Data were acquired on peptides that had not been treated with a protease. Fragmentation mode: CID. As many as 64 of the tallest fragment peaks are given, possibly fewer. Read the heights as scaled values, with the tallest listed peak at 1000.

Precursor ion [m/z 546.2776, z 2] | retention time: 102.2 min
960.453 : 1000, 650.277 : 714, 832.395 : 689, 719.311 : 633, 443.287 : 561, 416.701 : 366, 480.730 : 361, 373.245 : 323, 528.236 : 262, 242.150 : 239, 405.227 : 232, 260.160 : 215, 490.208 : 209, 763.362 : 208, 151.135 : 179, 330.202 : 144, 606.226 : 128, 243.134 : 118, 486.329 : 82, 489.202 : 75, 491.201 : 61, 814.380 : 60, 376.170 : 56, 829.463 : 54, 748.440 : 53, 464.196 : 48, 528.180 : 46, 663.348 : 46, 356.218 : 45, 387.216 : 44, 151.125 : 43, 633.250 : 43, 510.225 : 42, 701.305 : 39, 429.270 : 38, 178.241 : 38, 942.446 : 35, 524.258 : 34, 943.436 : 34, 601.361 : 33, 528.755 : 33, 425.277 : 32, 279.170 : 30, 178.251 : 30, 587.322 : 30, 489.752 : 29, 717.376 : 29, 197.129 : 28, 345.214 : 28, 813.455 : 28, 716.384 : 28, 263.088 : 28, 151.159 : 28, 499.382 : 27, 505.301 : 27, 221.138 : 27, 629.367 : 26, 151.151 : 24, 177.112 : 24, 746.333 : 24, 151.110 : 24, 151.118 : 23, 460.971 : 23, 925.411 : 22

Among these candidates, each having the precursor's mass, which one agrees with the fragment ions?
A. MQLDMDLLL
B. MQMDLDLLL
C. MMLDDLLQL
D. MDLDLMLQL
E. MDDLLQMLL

C

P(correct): 0.99
Fragment annotation: 242.150 y(2)-18, 243.134 y(2)-17, 260.160 y(2), 263.088 b(2), 356.218 y(3)-17, 373.245 y(3), 376.170 b(3), 486.329 y(4), 491.201 b(4), 601.361 y(5), 606.226 b(5), 701.305 b(6)-18, 716.384 y(6), 719.311 b(6), 814.380 b(7)-18, 829.463 y(7), 832.395 b(7), 942.446 b(8)-18, 943.436 b(8)-17, 960.453 b(8)